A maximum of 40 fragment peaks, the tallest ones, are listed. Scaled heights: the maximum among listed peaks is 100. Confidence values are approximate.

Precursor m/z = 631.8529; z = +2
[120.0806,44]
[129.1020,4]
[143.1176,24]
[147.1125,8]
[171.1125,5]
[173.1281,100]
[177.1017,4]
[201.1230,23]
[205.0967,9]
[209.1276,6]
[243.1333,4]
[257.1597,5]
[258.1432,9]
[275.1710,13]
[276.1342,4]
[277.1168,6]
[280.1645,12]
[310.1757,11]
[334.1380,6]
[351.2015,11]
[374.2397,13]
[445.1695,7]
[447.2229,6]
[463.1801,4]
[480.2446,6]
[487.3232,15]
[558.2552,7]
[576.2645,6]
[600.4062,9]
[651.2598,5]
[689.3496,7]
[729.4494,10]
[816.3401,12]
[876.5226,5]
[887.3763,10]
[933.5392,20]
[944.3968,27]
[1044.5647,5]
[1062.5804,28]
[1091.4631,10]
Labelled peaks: 173.1281 -> a2, 120.0806 -> immonium F, 1062.5804 -> y9, 201.1230 -> b2, 933.5392 -> y8, 487.3232 -> y4, 374.2397 -> y3, 275.1710 -> y2, 729.4494 -> y6, 600.4062 -> y5, 205.0967 -> int. GF, 258.1432 -> y2-NH3, 147.1125 -> y1, 447.2229 -> int. IEGF, 334.1380 -> int. EGF, 277.1168 -> int. FE, 1044.5647 -> y9-H2O, 257.1597 -> y2-H2O, 876.5226 -> y7, 463.1801 -> int. EGFE, 129.1020 -> y1-H2O, 177.1017 -> int. GF-CO, 243.1333 -> int. IE
Leading candidate: SIEGFEILVQK (confidence 99%)
PTMs: none
Molecular formula: C58H95N13O18
Mass error: -0.4 ppm
Intensity explained: 67%
Cleavages seen: 9 of 10

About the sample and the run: Digested with trypsin. The measurements were made on Orbitrap Fusion Lumos.